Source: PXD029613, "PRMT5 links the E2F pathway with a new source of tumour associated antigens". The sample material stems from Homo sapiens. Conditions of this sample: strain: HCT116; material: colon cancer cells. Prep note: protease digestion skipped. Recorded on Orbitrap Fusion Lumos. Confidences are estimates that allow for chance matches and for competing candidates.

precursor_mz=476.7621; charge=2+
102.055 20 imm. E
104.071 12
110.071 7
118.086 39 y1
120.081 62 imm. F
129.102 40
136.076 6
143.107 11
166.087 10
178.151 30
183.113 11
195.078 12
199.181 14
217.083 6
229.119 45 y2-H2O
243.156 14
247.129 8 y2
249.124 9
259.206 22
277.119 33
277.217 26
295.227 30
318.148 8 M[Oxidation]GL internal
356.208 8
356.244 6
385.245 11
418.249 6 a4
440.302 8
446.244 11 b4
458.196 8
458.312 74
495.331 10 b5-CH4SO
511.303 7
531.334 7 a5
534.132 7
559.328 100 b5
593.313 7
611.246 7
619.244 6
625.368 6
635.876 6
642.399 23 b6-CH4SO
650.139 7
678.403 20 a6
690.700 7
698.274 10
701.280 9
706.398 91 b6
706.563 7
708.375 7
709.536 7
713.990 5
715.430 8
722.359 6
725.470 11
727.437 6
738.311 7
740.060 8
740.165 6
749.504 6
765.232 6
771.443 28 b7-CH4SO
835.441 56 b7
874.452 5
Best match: KM[Oxidation]GLIFEV - very likely, 95%
Modified residues: oxidation on M2
Molecular formula: C44H73N9O12S
Error: -0.3 ppm
Protein: Transmembrane emp24 domain-containing protein 2 (TMED2, Q15363)
Location: 42-49
Protein's organism: Homo sapiens
Measured neutral mass: 951.510 Da
Order not fixed by the main ion series: K1-L4